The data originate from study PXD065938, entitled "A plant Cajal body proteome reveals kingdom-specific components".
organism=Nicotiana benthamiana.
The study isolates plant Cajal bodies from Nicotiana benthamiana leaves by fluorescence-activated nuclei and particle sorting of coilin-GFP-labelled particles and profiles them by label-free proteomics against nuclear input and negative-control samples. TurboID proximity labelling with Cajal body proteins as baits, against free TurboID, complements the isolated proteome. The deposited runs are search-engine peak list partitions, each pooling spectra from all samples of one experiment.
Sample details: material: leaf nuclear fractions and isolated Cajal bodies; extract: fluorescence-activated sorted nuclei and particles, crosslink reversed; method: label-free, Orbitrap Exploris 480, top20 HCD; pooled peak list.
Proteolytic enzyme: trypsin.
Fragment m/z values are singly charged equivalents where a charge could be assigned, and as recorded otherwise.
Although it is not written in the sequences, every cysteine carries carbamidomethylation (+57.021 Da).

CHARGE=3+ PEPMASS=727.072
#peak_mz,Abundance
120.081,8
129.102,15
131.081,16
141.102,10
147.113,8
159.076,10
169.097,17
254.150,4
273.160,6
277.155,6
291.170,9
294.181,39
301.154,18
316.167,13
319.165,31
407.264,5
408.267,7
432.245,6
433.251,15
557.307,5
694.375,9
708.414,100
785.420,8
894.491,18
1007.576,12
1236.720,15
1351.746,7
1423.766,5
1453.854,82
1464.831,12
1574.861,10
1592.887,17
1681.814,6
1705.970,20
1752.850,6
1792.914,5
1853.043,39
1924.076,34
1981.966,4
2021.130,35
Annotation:
120.081  Imm-F
129.102  y1-H2O
131.081  a2
147.113  y1
159.076  b2
316.167  int(PAF)
557.307  int(PAFIQ)
694.375  y6
894.491  y8
1007.576  y9
1236.720  y11
1351.746  y12
1464.831  y13
1592.887  y14
1705.970  y15
1853.043  y16
1924.076  y17
2021.130  y18
ID: SAPAFIQLDTKLSIFETGIK
Confidence: confident
Alternatives: nothing close
Bonds covered: 12 of 19
Source protein: ATP synthase subunit beta, chloroplastic (atpB, Q3C1J5)
Residues: 135-154